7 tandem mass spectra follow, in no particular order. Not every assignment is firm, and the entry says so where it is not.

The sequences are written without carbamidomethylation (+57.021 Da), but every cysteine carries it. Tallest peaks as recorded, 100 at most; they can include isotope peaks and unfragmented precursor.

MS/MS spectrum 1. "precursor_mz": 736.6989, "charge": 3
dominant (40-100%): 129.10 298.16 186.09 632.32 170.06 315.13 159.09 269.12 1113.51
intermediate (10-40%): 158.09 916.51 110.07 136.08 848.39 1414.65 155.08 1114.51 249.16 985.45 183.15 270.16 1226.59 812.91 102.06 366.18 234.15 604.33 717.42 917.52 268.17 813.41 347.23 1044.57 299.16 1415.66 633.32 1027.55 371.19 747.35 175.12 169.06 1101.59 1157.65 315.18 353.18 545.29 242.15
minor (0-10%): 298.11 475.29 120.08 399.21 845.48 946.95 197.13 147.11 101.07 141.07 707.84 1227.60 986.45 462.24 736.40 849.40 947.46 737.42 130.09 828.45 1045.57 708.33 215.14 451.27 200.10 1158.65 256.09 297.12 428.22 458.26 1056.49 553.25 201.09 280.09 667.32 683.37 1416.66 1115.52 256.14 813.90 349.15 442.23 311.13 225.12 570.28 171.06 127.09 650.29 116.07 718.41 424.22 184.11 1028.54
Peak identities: 175.12: y1 +R; 545.29: y4 +PCL; 632.32: y5 +S; 747.35: y6 +D; 848.39: y7 +T; 985.45: y8 +H; 1056.49: y9 +A; 1113.51: y10 +G; 1226.59: y11 +I; 1414.65: y13 +GM; 707.84: y13 2+; 812.91: y15 2+ +PI; 946.95: y18 2+ +PGN; 315.18: b2 +WK; 158.09: b2 2+; 298.16: b2-NH3; 242.15: IGA internal; 268.17: PIG internal; 269.12: PGN internal; 366.18: PGNP internal; 399.21: PIGM internal; 110.07: immonium H; 159.09: immonium W; 299.16: b2-NH3 M+1; 633.32: y5 M+1; 708.33: y13 2+ M+1; 813.41: y15 2+ M+1; 849.40: y7 M+1; 947.46: y18 2+ M+1; 986.45: y8 M+1; 1114.51: y10 M+1; 1115.52: y10 M+2; 1227.60: y11 M+1; 1415.66: y13 M+1; 1416.66: y13 M+2
What it could be:
* WKPGNPIGMIGAHTDSPCLR selected as M+1 (95%)
Order not fixed by the main ion series: W1-K2, P3-N5, P6-I7, G8-M9, P17-L19

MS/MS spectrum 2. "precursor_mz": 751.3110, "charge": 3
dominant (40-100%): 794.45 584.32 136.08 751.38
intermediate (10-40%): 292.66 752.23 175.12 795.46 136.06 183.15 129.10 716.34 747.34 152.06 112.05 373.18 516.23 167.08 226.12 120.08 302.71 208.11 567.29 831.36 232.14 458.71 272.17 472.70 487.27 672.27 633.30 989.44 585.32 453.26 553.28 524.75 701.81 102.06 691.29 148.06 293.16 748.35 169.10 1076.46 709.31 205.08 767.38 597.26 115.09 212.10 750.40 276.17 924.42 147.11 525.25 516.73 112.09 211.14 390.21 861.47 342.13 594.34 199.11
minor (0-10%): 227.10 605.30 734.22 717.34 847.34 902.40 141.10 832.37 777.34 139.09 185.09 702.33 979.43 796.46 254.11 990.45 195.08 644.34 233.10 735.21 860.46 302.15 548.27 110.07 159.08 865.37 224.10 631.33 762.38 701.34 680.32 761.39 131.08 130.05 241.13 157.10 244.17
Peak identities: 175.12: y1 +R; 276.17: y2 +T; 390.21: y3 +N; 553.28: y4 +Y; 716.34: y5 +Y; 831.36: y6 +D; 902.40: y7 +A; 989.44: y8 +S; 1076.46: y9 +S; 373.18: b3 +TRD; 633.30: b5 +PY; 747.34: b6 +N; 241.13: b2-NH3; 979.43: b8-H3PO4; 605.30: a5; 112.09: immonium R-NH3; 136.08: immonium Y; 717.34: y5 M+1; 748.35: b6 M+1; 832.37: y6 M+1; 990.45: y8 M+1
What it could be:
* TRDPYNYS[Phospho]PSSADYYNTR selected as M+2 (95%)
Order not fixed by the main ion series: T1-D3, P4-Y5, Y7-P9

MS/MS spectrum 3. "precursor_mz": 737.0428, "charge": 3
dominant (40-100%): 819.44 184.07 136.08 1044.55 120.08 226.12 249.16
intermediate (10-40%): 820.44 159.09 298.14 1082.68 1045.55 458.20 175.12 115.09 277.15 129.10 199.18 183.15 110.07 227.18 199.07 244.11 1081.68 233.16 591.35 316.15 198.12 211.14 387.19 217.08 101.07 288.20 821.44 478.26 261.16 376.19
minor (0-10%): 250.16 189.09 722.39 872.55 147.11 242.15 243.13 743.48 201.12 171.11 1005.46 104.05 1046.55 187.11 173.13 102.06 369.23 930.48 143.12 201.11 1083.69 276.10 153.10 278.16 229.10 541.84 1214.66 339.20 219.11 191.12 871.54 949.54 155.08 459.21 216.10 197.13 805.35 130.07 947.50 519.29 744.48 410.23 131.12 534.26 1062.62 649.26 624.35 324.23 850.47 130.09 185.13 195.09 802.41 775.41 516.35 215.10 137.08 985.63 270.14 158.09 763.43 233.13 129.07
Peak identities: 175.12: y1 +R; 478.26: y4 +TTT; 591.35: y5 +L; 722.39: y6 +M; 819.44: y7 +P; 410.23: y7 2+; 947.50: y8 +Q; 1044.55: y9 +P; 1214.66: y11 +GL; 217.08: b2 +DT; 316.15: b3 +V; 387.19: b4 +A; 534.26: b5 +F; 158.09: y1-NH3; 802.41: y7-NH3; 930.48: y8-NH3; 199.07: b2-H2O; 298.14: b3-H2O; 189.09: a2; 276.10: SMG internal; 339.20: LPQ internal; 101.07: immonium Q; 102.06: immonium E; 104.05: immonium M; 120.08: immonium F; 820.44: y7 M+1; 821.44: y7 M+2; 1045.55: y9 M+1
What it could be:
* DTVAFLESMGLPQPMLTTTR selected as M+1 (99%)
Order not fixed by the main ion series: D1-T2, L6-M9, G10-L11

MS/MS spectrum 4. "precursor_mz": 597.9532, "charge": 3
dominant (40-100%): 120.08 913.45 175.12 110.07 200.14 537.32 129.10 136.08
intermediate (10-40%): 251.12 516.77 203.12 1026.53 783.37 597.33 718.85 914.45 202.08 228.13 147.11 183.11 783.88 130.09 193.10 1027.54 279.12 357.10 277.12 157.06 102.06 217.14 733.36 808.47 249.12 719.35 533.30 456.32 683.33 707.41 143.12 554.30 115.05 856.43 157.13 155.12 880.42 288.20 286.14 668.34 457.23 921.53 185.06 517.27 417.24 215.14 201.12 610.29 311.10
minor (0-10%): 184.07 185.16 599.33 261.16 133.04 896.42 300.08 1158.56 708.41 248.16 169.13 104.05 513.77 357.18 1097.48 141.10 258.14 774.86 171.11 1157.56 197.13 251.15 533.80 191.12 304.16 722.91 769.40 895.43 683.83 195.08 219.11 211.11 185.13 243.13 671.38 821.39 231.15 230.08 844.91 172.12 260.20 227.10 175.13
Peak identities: 175.12: y1 +R; 304.16: y2 +E; 417.24: y3 +L; 554.30: y4 +H; 668.34: y5 +N; 769.40: y6 +T; 856.43: y7 +S; 913.45: y8 +G; 457.23: y8 2+; 1026.53: y9 +I; 513.77: y9 2+; 202.08: b2 +SN; 895.43: y8-H2O; 896.42: y8-NH3; 184.07: b2-H2O; 185.06: b2-NH3; 300.08: b3-NH3; 357.10: b4-NH3; 258.14: IGS internal; 286.14: DGI internal; 102.06: immonium E; 104.05: immonium M; 110.07: immonium H; 120.08: immonium F; 914.45: y8 M+1; 1027.54: y9 M+1
What it could be:
* SNDGIFMIGSTNHLER selected as M+1 (95%)
Order not fixed by the main ion series: S1-N2, D3-M7

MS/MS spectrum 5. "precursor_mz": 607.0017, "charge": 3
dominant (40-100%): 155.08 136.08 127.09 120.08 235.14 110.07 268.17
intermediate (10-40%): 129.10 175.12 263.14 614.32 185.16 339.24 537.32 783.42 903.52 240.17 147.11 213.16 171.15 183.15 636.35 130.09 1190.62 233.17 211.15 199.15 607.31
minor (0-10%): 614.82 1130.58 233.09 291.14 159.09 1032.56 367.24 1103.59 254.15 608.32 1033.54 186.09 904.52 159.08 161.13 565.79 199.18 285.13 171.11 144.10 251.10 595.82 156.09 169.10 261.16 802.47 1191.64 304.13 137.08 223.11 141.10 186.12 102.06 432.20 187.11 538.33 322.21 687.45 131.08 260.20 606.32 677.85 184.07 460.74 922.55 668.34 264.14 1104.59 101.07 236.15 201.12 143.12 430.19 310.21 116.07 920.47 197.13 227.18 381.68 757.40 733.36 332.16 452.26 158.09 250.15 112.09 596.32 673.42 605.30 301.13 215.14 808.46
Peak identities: 147.11: y1 +K; 260.20: y2 +I; 673.42: y6; 802.47: y7 +D[Methyl]; 903.52: y8 +T; 452.26: y8 2+; 1032.56: y9 +E; 1103.59: y10 +A; 1190.62: y11 +S; 595.82: y11 2+; 155.08: b2 +GP; 268.17: b3 +L; 367.24: b4 +V; 129.10: y1-H2O; 130.09: y1-NH3; 668.34: y12-H2O 2+; 250.15: b3-H2O; 127.09: a2; 240.17: a3; 339.24: a4; 310.21: PLV internal; 102.06: immonium E; 136.08: immonium Y; 137.08: immonium Y M+1; 156.09: b2 M+1; 596.32: y11 2+ M+1; 904.52: y8 M+1; 1104.59: y10 M+1
What it could be:
* GPLVVYSAETD[Methyl]GKDLIK (70%)
* GPLVVYSAETDGK[Methyl]DLIK (15%)
* GPLVVYSAETDGKD[Methyl]LIK (5%)

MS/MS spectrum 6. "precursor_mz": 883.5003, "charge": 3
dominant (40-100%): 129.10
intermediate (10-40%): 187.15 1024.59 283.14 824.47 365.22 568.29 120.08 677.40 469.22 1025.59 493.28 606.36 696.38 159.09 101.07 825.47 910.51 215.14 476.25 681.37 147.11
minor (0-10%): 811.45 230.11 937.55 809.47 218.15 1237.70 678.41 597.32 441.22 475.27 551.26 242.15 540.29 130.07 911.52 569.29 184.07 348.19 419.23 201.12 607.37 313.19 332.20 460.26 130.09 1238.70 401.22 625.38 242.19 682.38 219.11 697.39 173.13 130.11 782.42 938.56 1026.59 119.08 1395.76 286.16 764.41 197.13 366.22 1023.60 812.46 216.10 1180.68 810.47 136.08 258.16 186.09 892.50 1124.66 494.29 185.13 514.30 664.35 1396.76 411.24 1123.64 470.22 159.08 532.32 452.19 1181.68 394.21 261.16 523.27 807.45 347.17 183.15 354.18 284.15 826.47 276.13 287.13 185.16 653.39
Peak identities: 147.11: y1 +K; 218.15: y2 +A; 365.22: y3 +F; 493.28: y4 +Q; 606.36: y5 +L; 677.40: y6 +A; 824.47: y7 +F; 937.55: y8 +L; 1024.59: y9 +S; 1123.64: y10 +V; 1180.68: y11 +G; 1237.70: y12 +G; 1395.76: y14 +GT; 215.14: b2 +TL; 625.38: b6; 313.19: b6 2+; 811.45: b7 +W; 910.51: b8 +V; 1023.60: b9 +L; 1124.66: b10 +T; 129.10: y1-H2O; 130.09: y1-NH3; 201.12: y2-NH3; 348.19: y3-NH3; 475.27: y4-H2O; 476.25: y4-NH3; 807.45: y7-NH3; 197.13: b2-H2O; 892.50: b8-H2O; 187.15: a2; 159.08: GT internal; 185.13: AL internal; 186.09: GQ internal; 216.10: GTG internal; 219.11: FA internal; 230.11: TQ internal; 242.15: LQ internal; 242.19: LK internal; 258.16: WV-CO internal; 261.16: LF internal; 276.13: QF internal; 283.14: PGQ internal; 286.16: WV internal; 332.20: LFA internal; 347.17: QFA internal; 411.24: KPGQ internal; 419.23: SLFA internal; 460.26: FALQ internal; 469.22: PGQW internal; 568.29: PGQWV internal; 681.37: PGQWVL internal; 101.07: immonium Q; 120.08: immonium F; 159.09: immonium W; 130.11: y1-H2O M+1; 284.15: PGQ internal M+1; 366.22: y3 M+1; 470.22: PGQW internal M+1; 494.29: y4 M+1; 569.29: PGQWV internal M+1; 607.37: y5 M+1; 678.41: y6 M+1; 682.38: PGQWVL internal M+1; 812.46: b7 M+1; 825.47: y7 M+1; 826.47: y7 M+2; 911.52: b8 M+1; 938.56: y8 M+1; 1025.59: y9 M+1; 1026.59: y9 M+2; 1181.68: y11 M+1; 1238.70: y12 M+1; 1396.76: y14 M+1
What it could be:
* TLKPGQWVLTQGTGGVSLFALQFAK selected as M+1 (98%)
Order not fixed by the main ion series: T1-L2, K3-Q6, G12-T13

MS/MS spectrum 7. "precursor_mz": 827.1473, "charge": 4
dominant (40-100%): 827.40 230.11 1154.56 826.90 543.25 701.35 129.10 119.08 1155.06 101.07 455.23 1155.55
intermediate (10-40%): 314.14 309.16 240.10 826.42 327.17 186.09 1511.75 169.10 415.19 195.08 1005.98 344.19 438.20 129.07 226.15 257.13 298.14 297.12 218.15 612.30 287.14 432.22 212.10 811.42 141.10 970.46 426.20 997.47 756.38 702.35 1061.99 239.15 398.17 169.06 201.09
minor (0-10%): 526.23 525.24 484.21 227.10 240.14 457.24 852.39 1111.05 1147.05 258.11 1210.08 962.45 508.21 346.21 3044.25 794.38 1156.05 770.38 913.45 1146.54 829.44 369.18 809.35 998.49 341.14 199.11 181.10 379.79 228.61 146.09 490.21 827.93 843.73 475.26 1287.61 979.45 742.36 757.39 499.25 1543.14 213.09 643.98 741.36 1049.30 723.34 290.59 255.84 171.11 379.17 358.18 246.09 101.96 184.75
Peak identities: 218.15: y2 +KA; 346.21: y3 +Q; 475.26: y4 +E; 701.35: y6 +PE; 829.44: y7 +K; 1511.75: y13; 756.38: y13 2+; 913.45: y16 2+ +GEQ; 970.46: y17 2+ +N; 1005.98: y18 2+ +A; 1154.56: y21 2+ +PAE; 230.11: b2 +TQ; 287.14: b3 +G; 415.19: b4 +Q; 543.25: b5 +Q; 741.36: b7 +PT; 997.47: b9 +QQ; 457.24: y4-H2O; 811.42: y7-H2O; 1061.99: y19-NH3 2+; 1210.08: y22-NH3 2+; 212.10: b2-H2O; 213.09: b2-NH3; 398.17: b4-NH3; 525.24: b5-H2O; 526.23: b5-NH3; 723.34: b7-H2O; 852.39: b8-NH3; 979.45: b9-H2O; 826.90: parent 4+; 298.14: PAE internal; 309.16: QPT-H2O internal; 314.14: QGQ internal; 327.17: QPT internal; 369.18: PAEA internal; 455.23: QQPT internal; 484.21: PEEQ internal; 612.30: PEEQK internal; 101.07: immonium Q; 702.35: y6 M+1; 742.36: b7 M+1; 1155.06: y21 2+ M+1
What it could be:
* TQGQQPTQQPAEANGEQPKAEEQKPEEQKA selected as M+1 (99%)
Order not fixed by the main ion series: T1-Q2, P6-T7, P10-E12, G15-Q17, P18-Q23, P25-E26, K29-A30

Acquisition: The material is from Neurospora crassa. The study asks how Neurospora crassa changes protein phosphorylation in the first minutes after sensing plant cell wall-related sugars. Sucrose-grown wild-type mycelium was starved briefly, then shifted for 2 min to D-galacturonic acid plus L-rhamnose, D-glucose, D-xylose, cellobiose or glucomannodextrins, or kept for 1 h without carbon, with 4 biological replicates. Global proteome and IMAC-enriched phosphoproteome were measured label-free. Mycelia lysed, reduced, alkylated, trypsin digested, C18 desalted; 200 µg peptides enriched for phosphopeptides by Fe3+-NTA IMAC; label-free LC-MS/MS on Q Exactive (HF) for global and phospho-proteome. Proteins were proteolysed with trypsin.